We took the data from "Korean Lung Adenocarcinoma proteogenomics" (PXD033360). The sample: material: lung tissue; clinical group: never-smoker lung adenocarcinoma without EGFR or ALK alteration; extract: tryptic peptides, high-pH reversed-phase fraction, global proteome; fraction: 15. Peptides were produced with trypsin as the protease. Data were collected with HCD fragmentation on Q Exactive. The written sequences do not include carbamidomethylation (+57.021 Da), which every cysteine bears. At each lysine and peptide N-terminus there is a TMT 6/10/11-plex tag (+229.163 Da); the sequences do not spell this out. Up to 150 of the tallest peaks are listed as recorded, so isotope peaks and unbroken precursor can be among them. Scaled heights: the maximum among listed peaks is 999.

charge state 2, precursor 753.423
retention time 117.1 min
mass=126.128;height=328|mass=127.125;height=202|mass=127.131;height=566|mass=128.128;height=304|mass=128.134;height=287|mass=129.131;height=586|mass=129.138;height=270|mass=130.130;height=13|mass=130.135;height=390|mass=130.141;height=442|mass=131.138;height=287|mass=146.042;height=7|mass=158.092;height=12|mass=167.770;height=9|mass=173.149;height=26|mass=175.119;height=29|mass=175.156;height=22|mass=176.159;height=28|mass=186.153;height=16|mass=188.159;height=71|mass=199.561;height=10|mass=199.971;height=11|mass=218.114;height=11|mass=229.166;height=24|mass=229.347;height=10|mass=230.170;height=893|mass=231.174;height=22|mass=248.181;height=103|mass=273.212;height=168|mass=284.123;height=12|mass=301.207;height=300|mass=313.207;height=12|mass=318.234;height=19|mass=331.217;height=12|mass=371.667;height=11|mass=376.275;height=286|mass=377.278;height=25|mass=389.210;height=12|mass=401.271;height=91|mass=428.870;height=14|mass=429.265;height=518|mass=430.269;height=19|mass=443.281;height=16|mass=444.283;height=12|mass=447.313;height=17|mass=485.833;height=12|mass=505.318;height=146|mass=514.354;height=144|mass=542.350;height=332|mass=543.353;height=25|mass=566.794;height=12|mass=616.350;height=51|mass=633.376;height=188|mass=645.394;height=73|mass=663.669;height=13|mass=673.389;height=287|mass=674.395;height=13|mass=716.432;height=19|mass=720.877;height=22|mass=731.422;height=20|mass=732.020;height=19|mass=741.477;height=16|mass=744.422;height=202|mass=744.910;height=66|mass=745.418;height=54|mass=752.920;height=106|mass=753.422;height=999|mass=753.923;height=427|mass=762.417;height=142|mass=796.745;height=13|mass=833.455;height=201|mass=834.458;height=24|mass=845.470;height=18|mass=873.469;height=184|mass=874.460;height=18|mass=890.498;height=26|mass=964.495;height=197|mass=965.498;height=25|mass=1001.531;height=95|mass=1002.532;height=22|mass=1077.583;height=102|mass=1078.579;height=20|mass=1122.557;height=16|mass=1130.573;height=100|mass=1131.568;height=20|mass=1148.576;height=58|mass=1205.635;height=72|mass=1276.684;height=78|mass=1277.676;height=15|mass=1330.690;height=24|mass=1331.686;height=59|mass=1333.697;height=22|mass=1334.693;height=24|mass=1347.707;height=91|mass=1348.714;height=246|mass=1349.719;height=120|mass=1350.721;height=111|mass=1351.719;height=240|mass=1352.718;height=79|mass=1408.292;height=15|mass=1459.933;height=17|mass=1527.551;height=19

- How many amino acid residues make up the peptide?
  Peptide length = 9 residues.

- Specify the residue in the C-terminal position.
  That is lysine (K).

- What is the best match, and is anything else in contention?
  #1 AQLMAEQEK | 0.99

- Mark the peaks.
  reporter: 126.13
reporter: 127.13
reporter: 127.13
reporter: 128.13
reporter: 128.13
reporter: 129.13
reporter: 129.14
reporter: 130.13
reporter: 130.14
reporter: 130.14
reporter: 131.14
tag ion: 230.17
tag ion M+1: 231.17
a1: 273.21
b1: 301.21
y1: 376.28
y1 M+1: 377.28
a2: 401.27
b2: 429.27
b2 M+1: 430.27
y2: 505.32
a3: 514.35
b3: 542.35
b3 M+1: 543.35
y3-NH3: 616.35
y3: 633.38
a4: 645.39
b4: 673.39
b4 M+1: 674.40
a5: 716.43
b5: 744.42
parent-NH3++: 744.91
parent-NH3++ M+1: 745.42
parent++: 753.42
parent++ M+1: 753.92
y4: 762.42
y5: 833.46
y5 M+1: 834.46
a6: 845.47
b6: 873.47
y6: 964.50
y6 M+1: 965.50
b7: 1001.53
b7 M+1: 1002.53
y7: 1077.58
y7 M+1: 1078.58
b8: 1130.57
b8 M+1: 1131.57
y8: 1205.64

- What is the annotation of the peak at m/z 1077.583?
  The ion at m/z 1077.583 is y7, corresponding to the last 7 residues (LMAEQEK), charge 1+.

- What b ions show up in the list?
  b1, b2, b3, b4, b5, b6, b7 and b8.